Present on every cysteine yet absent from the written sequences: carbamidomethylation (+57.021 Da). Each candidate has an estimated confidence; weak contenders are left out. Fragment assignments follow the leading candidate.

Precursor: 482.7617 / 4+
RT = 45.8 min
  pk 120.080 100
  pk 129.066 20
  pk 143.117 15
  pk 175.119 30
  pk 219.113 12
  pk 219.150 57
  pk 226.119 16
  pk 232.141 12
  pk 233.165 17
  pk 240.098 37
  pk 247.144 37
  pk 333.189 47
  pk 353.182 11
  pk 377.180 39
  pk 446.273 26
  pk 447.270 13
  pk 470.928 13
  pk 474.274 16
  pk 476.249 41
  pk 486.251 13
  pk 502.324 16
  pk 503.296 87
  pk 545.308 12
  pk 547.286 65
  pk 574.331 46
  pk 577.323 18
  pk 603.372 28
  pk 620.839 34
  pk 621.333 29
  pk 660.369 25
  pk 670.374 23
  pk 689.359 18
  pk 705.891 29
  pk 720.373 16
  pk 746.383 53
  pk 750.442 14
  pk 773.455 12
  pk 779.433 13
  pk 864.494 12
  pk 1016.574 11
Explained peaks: 175.119 [y1], 377.180 [y3], 476.249 [y4], 547.286 [y5], 660.369 [y6], 773.455 [y7], 1016.574 [y9], 577.323 [y10^2], 620.839 [y11^2], 670.374 [y12^2], 705.891 [y13^2], 470.928 [y13^3], 779.433 [y14^2], 240.098 [b2-H2O], 353.182 [b3-H2O], 219.113 [int. FA], 120.080 [imm(F)]
Putative peptide: EQLFAVSHDKLLAVSDR, 99%
Theoretical neutral mass: 1927.0163 Da
Precursor mass error: +0.7 ppm
Intensity explained: 45%
Bonds covered: 12 of 16
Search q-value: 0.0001
Species: Homo sapiens
Precursor neutral mass: 1927.018 Da
Residues whose order the peaks leave open: E1-L3, D9-K10, S15-D16

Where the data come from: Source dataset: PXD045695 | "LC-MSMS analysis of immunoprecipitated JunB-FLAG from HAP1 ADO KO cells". Origin (species): Homo sapiens. The sample: strain: HAP1; material: cells; genotype: ADO knockout, transfected with JUNB-FLAG plasmid; health: chronic myelogenous leukemia derived cell line; treatment: non-targeting control siRNA; dose: 25 nM siRNA; medium: IMDM; extract: JUNB-FLAG immunoprecipitation (Flag-Trap), Arg-C digest. Instrument: Orbitrap Eclipse; fragmentation: HCD.